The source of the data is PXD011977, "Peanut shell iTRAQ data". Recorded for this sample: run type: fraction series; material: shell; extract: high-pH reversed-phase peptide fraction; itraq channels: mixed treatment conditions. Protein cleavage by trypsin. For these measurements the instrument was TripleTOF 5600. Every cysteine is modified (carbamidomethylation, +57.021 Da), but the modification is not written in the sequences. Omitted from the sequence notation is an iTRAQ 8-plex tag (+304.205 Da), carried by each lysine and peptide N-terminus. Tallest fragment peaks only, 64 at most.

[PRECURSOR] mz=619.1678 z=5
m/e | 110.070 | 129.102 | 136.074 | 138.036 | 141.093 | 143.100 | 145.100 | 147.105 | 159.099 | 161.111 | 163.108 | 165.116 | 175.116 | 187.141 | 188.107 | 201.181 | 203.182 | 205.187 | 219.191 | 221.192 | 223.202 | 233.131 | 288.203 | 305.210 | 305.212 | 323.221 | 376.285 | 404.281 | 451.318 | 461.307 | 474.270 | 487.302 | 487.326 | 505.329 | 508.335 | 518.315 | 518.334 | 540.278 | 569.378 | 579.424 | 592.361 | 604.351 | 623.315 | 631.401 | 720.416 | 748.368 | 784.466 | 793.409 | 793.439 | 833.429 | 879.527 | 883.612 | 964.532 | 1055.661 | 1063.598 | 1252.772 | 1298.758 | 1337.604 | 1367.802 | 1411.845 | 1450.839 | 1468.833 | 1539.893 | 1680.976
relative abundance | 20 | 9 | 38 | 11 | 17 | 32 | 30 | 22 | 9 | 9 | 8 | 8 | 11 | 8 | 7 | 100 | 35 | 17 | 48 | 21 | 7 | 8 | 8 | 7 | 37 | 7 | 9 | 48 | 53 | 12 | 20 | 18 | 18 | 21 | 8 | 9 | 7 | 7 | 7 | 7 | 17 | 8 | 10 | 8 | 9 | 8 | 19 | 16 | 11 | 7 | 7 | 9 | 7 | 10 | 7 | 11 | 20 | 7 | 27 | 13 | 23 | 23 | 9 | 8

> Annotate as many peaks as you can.
tag ion at 305.21 | a(1) at 376.29 | b(1) at 404.28 | y(1) at 451.32 | b(2)-H2O at 487.33 | b(2) at 505.33 | b(5)^2+ at 569.38 | y(6)^2+ at 592.36 | b(9)^2+ at 784.47 | y(2) at 883.61 | y(4) at 1055.66 | b(6) at 1252.77 | y(7) at 1298.76 | b(7) at 1367.80 | y(8) at 1411.85 | b(8)-H2O at 1450.84 | b(8) at 1468.83 | b(10) at 1680.98

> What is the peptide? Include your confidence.
1. VTISKDDTVILDGAGDKK (99%)

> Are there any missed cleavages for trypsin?
Yes: after K5 and K17 (2 in all).

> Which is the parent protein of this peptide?
Chaperonin CPN60-2 (Ahy_B09g098392, A0A444XRR7), residues 354 to 371; it is shared, with other genes numbering 3.

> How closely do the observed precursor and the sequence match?
With a calculated m/z of 619.1715, the error comes to -6.0 ppm.